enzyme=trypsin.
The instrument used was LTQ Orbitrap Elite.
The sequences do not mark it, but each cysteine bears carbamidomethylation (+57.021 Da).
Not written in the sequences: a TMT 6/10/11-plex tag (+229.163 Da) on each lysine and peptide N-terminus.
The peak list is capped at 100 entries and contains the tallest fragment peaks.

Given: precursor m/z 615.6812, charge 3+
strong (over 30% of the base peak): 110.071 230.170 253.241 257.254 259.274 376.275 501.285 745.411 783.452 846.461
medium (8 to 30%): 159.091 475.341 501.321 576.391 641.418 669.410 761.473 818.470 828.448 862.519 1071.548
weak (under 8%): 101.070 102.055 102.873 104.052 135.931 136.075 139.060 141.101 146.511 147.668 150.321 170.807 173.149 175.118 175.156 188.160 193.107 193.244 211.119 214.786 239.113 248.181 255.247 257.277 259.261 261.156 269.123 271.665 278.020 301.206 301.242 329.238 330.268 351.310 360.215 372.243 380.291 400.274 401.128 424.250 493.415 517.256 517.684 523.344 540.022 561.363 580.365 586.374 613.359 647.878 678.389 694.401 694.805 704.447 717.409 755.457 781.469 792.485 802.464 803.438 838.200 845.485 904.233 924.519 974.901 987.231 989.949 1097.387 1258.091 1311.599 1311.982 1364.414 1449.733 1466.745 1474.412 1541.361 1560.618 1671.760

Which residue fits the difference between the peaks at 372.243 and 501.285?
Measured gap 129.042 versus residue mass 129.043: a match to glutamate (E).

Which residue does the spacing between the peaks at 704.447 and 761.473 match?
Here the gap is 57.026, a match for glycine (G) with its residue mass of 57.021.

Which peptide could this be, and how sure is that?
AAELMTHTGQTVK [high, 99%]

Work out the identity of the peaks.
101.070 (Q immonium); 102.055 (E immonium); 104.052 (M immonium); 110.071 (H immonium); 230.170 (whole tag); 301.206 (b1+); 372.243 (b2+); 376.275 (y1+); 475.341 (y2+); 501.285 (b3+); 576.391 (y3+); 704.447 (y4+); 745.411 (b5+); 761.473 (y5+); 828.448 (b6-H2O+); 845.485 (y6-NH3+); 846.461 (b6+); 862.519 (y6+)

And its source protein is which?
Afadin (MGAL_10B075849, A0A8B6HJJ4), residues 102 to 114.